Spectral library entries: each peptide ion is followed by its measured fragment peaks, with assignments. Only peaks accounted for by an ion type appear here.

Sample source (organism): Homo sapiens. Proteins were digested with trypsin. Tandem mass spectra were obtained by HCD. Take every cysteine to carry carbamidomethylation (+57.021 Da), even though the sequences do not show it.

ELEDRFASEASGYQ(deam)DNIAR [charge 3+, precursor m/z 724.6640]
102.055=3464 = a1
120.081=3159 = Imm-F
136.076=10000 = Imm-Y
175.119=3018 = y1
199.072=1595 = int. SE-H2O
215.139=3374 = a2
217.082=1819 = int. SE
243.134=809 = b2
246.156=742 = y2
288.118=1392 = int. ASE
440.711=762 = y7^2
473.283=3928 = y4
530.238=837 = b9-H2O^2
588.310=6064 = y5
637.780=707 = b12-H2O^2
699.340=833 = y6-H2O
717.353=9302 = y6
772.358=713 = b6-H2O
843.393=3662 = y15^2
861.409=699 = b7
880.416=3362 = y7
937.436=5005 = y8
948.448=1265 = b8
965.437=795 = y17^2
1024.467=5439 = y9
1078.479=1606 = y10-NH3
1148.520=2051 = b10
Estimated probability: 0.90

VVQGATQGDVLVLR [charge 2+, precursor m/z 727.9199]
129.066=694 = int. GA
171.150=5356 = a2
175.119=6294 = y1
186.087=2367 = int. QG
199.144=2323 = b2
228.134=2302 = int. VQ
257.125=995 = int. QGA
285.156=691 = int. VQG
288.202=4094 = y2
327.205=1799 = b3
356.190=787 = int. VQGA
358.172=521 = int. QGAT
384.223=665 = b4
387.270=2600 = y3
500.357=2642 = y4
527.304=596 = y10-H2O^2
599.424=7759 = y5
619.846=3406 = y12-H2O^2
714.450=1765 = y6
771.470=10000 = y7
882.512=2195 = y8-NH3
899.539=4124 = y8
1000.583=8062 = y9
1071.618=2250 = y10
1110.621=721 = y11-H2O
1111.601=707 = y11-NH3
1128.637=8218 = y11
1239.677=645 = y12-NH3
1256.680=847 = y12
Estimated probability: 0.99

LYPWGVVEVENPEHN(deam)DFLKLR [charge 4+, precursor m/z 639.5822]
102.055=2737 = Imm-E
110.071=2491 = Imm-H
120.081=7275 = Imm-F
136.076=10000 = Imm-Y
159.092=4993 = Imm-W
175.119=2186 = y1
199.107=795 = int. PE-CO
201.123=1300 = int. VE-CO
227.102=877 = int. PE
229.118=1991 = int. VE
249.160=5703 = a2
256.143=3118 = int. PW-CO
284.139=3357 = int. PW
288.203=869 = y2
341.159=2404 = int. PWG
416.298=924 = y3
423.893=739 = y10^3
440.231=3044 = int. PWGV
522.283=2410 = y8^2
539.296=1043 = int. PWGVV
586.797=718 = y9^2
626.329=995 = y10-H2O^2
635.337=5205 = y10^2
668.336=867 = int. PWGVVE
676.449=1106 = y5
692.352=813 = y11^2
747.873=864 = y12-H2O^2
748.371=1176 = y12-NH3^2
756.877=854 = y12^2
791.471=2472 = y6
862.419=804 = y14-NH3^2
870.924=955 = y14^2
906.502=3225 = y7
920.465=2405 = y15^2
998.512=983 = y17^2
1043.559=2336 = b9
1269.643=2096 = y10
Estimated probability: 0.99

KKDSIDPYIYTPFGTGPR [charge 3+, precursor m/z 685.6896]
120.081=2947 = Imm-F
129.102=3030 = b2^2
136.076=5674 = Imm-Y
171.113=514 = int. TP-CO
173.129=1166 = int. SI-CO
175.119=1483 = y1
199.107=526 = int. TP
201.123=1022 = int. SI
217.134=914 = int. PF-CO
233.129=1439 = int. PY-CO
237.124=508 = int. YT-CO
245.128=453 = int. PF
261.124=1560 = int. PY
265.118=532 = int. YT
366.195=2681 = y7^2
376.150=606 = int. DPY
416.718=704 = y8^2
474.243=864 = b8^2
487.263=1736 = y5
489.242=486 = y9-H2O^2
530.787=697 = b9^2
634.333=1847 = y6
669.361=724 = b6-H2O
687.366=1757 = b6
714.361=498 = y7-NH3
731.383=10000 = y7
832.432=3015 = y8
947.485=2426 = b8
977.493=812 = y9-H2O
995.494=4463 = y9
1060.566=1658 = b9
1108.585=1112 = y10
1223.625=579 = b10
Estimated probability: 0.99